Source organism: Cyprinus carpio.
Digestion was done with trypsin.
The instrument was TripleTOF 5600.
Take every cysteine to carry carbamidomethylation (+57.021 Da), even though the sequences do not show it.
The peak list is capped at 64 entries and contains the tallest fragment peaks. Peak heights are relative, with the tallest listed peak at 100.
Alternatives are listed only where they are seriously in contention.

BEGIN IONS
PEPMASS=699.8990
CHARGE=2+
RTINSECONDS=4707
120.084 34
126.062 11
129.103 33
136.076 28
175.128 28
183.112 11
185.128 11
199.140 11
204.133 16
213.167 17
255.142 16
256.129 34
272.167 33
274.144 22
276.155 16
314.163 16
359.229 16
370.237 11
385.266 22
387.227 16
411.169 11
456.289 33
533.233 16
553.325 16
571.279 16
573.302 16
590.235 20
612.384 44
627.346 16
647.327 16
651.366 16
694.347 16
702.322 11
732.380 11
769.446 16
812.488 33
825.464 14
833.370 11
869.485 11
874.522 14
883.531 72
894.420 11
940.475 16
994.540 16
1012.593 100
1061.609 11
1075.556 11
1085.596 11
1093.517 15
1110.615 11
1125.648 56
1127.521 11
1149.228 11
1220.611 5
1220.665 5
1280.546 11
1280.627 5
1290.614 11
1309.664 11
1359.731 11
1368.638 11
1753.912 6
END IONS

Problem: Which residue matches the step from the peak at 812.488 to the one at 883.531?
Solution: The gap amounts to 71.043; the matching residue is alanine (A) at residue mass 71.037.

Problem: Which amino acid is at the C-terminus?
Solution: R, arginine.

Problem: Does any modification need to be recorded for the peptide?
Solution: No modification to report.

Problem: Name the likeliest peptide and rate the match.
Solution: SSVLEALSGVALPR - very high, 99%

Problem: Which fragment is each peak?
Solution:
ion	m/z
y10	1012.593
y9	883.531
y11	1125.648
y6	612.384
b3-18	256.129
y4	456.289
y2	272.167
y8	812.488
b3	274.144
y2-17	255.142
a4	359.229
b4	387.227